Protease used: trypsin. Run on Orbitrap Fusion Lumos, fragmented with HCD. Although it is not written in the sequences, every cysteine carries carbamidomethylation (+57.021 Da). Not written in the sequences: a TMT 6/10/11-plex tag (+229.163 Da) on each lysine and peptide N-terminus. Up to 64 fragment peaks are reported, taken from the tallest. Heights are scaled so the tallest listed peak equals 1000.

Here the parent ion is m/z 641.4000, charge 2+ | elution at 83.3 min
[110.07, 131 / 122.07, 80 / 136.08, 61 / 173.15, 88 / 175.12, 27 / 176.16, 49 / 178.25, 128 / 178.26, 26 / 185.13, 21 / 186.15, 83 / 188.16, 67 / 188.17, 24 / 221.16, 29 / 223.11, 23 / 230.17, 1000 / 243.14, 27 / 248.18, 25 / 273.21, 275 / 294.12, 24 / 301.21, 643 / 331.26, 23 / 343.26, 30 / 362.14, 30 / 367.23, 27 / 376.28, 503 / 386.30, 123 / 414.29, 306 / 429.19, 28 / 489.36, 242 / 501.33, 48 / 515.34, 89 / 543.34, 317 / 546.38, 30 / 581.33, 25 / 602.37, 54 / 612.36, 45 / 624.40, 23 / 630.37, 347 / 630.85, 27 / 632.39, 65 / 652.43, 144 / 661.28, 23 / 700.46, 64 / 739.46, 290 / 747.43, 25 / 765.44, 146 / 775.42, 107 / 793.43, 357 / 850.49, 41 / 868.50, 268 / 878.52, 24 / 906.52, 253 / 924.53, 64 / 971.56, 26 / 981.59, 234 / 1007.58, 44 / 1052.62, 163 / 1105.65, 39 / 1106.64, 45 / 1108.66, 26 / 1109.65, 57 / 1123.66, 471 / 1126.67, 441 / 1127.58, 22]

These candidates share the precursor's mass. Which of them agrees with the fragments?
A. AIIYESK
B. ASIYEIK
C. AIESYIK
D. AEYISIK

(C)

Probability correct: 99%
Fragment assignments: 136.08 [immonium Y]; 230.17 [tag ion]; 243.14 [int IE]; 273.21 [a1]; 301.21 [b1]; 376.28 [y1]; 386.30 [a2]; 414.29 [b2]; 489.36 [y2]; 515.34 [a3]; 543.34 [b3]; 602.37 [a4]; 612.36 [b4-H2O]; 630.37 [b4]; 632.39 [p-H2O++]; 652.43 [y3]; 739.46 [y4]; 765.44 [a5]; 775.42 [b5-H2O]; 793.43 [b5]; 850.49 [y5-H2O]; 868.50 [y5]; 878.52 [a6]; 906.52 [b6]; 981.59 [y6]